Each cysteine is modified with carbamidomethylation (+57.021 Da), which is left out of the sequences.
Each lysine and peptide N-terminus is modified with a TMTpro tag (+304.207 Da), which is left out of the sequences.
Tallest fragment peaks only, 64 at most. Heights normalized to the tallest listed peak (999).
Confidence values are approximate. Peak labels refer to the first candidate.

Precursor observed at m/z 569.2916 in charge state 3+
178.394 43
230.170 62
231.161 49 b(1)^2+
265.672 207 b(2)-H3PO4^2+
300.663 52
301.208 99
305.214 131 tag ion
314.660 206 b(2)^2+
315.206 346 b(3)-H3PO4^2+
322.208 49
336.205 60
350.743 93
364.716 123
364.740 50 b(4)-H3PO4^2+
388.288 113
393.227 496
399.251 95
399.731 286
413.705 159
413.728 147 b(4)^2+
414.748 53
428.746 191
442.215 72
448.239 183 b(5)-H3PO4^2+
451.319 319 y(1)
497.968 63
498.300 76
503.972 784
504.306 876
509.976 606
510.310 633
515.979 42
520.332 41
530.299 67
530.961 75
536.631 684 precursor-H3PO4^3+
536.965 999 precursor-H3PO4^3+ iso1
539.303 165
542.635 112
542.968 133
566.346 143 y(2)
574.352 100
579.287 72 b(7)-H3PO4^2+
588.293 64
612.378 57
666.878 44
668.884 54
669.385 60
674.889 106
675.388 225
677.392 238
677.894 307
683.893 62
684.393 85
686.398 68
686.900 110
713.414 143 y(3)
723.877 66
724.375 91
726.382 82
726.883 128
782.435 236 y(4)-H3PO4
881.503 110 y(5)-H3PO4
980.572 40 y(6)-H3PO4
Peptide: RS[Phospho]VVS[Phospho]FDK
Chance of being right: 0.99
Elemental formula: C57[13C]14H120N14[15N]4O25P2
Bond coverage: 6 of 7
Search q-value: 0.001
From protein: Scaffold attachment factor B1 (SAFB, Q15424)
Residues: 600-607
Neutral mass: 1704.853 Da

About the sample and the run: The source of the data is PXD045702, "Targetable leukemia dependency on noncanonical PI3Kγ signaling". Organism(s): Homo sapiens. Experimental condition: extract: phosphopeptide enrichment (Fe-NTA). Enzymatic digestion was performed using trypsin. Instrument = Orbitrap Fusion Lumos; fragmentation = HCD.